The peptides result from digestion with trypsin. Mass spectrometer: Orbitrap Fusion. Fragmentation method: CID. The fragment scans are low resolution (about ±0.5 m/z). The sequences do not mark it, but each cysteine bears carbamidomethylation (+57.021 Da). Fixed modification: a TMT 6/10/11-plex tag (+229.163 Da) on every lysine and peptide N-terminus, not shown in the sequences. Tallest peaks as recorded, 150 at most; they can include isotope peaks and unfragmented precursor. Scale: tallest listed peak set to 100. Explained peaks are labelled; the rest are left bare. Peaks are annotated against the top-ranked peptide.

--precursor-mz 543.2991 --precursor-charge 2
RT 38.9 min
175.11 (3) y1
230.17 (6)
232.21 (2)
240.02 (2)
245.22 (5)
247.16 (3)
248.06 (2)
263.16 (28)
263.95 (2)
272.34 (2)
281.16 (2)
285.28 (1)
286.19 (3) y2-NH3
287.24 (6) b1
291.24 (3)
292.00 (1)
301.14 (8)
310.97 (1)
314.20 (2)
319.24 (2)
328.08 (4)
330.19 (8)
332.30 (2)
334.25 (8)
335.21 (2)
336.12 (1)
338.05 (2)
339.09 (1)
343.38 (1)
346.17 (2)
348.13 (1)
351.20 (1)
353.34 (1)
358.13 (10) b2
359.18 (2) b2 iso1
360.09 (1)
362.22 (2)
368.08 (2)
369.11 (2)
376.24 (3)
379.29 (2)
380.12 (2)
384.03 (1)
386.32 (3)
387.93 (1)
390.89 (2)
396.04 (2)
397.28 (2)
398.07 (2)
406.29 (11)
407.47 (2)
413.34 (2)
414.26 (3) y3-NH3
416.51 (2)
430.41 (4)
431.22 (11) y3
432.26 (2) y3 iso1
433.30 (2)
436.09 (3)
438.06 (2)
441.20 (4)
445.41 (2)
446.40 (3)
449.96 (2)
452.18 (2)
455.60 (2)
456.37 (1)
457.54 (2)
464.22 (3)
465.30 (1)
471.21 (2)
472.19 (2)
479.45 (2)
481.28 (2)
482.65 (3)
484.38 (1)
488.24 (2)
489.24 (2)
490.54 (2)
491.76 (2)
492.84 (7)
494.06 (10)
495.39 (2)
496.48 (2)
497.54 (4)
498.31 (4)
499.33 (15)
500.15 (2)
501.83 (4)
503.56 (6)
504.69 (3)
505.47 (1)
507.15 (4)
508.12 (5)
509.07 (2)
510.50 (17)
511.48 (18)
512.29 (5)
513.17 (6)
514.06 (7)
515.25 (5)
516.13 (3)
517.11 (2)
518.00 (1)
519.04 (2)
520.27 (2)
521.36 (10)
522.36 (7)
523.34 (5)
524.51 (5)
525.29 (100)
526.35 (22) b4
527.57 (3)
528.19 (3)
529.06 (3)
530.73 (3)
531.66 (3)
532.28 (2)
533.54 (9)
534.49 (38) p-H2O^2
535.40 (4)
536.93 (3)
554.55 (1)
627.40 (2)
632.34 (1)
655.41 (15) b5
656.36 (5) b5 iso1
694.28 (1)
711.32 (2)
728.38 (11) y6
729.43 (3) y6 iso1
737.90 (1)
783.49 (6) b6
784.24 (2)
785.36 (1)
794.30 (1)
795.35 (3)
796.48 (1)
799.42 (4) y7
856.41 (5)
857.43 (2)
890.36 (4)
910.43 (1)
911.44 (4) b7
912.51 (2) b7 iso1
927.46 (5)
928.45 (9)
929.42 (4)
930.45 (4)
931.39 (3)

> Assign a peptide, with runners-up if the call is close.
#1 GAPAEQQR: almost certain, 98%

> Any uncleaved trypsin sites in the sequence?
No.

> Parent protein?
RUN domain-containing protein 1 (RUNDC1, Q96C34), residues 114 to 121.